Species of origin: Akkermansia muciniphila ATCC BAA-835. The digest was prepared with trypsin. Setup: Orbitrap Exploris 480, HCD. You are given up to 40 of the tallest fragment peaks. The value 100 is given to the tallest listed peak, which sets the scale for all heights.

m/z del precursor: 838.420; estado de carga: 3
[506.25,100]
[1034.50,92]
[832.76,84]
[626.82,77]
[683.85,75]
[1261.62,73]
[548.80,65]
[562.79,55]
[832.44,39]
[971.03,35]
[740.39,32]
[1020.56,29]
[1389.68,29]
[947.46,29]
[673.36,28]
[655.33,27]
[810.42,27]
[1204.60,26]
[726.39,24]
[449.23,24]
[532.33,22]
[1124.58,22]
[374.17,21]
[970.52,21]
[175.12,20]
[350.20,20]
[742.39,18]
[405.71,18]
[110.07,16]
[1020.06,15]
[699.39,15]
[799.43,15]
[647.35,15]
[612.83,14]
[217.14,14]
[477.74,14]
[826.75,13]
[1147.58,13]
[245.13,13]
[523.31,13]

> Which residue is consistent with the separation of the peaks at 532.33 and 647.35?
It works out to 115.02, which fits aspartate (D) (residue mass 115.03).

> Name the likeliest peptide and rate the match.
  VRTTTNHSGGIQGGISNGEDILMR 0.90

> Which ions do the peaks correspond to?
imm(H) 110.07
y1 175.12
internal-LM-CO 217.14
internal-LM 245.13
b7^2 405.71
b8^2 449.23
b9^2 477.74
b10^2 506.25
y4 532.33
b11^2 562.79
b12^2 626.82
y5 647.35
b13^2 655.33
b6 673.36
b14^2 683.85
b15^2 740.39
b7 810.42
y8 947.46
y9 1034.50
b11 1124.58
y10 1147.58
y11 1204.60
y12 1261.62
y13 1389.68